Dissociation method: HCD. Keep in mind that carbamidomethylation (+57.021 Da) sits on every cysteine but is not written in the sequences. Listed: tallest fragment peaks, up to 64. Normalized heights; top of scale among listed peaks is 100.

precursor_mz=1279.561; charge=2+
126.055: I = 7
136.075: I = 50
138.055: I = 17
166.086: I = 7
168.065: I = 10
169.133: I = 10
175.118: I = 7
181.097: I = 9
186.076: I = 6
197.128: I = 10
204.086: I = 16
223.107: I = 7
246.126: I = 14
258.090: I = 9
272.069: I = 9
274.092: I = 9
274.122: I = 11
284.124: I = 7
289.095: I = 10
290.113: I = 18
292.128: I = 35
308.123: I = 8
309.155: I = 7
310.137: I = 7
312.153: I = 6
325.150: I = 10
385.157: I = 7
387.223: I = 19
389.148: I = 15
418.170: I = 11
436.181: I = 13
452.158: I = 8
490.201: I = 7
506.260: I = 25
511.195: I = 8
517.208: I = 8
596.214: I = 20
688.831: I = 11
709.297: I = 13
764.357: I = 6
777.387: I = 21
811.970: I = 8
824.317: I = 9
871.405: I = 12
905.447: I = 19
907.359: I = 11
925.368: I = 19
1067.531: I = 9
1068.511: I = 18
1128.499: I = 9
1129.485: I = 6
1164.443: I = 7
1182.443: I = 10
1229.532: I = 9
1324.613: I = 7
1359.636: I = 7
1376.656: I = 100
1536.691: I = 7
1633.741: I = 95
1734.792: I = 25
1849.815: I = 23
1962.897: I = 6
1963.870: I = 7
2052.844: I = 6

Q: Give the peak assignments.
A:
- 1376.656: y12
- 1633.741: y14
- 136.075: imm. Y
- 292.128: y3-H2O
- 506.260: y5
- 1734.792: y15
- 1849.815: y16
- 777.387: y7
- 596.214: b5
- 905.447: y8
- 925.368: b8
- 1068.511: y9
- 290.113: b3-H2O
- 389.148: internal CID
- 246.126: internal CI-CO
- 436.181: b4
- 709.297: b6
- 688.831: y12++
- 274.122: internal CI
- 907.359: b8-H2O
- 418.170: b4-H2O
- 169.133: internal PV-CO
- 1182.443: b10
- 197.128: internal PV
- 289.095: internal QC
- 824.317: b7
- 258.090: internal PC
- 452.158: internal YQC
- 517.208: internal QCID
- 308.123: b3
- 1536.691: y13
- 1164.443: b10-H2O
- 166.086: y1
- 310.137: y3
- 309.155: internal PPN
- 1359.636: y12-NH3
- 223.107: y2
- 2052.844: b17
- 1962.897: y17
- 312.153: internal DPV

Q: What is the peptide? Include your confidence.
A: GSYQCIDTPCPPNYQRDPVSGF - confident

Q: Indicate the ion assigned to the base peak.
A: m/z: 1376.656 | Ion: y12 | Description: the last 12 residues (PPNYQRDPVSGF), charge 1+

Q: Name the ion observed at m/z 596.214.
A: For m/z 596.214, the assignment is b5: the first 5 residues (GSYQC), charge 1+.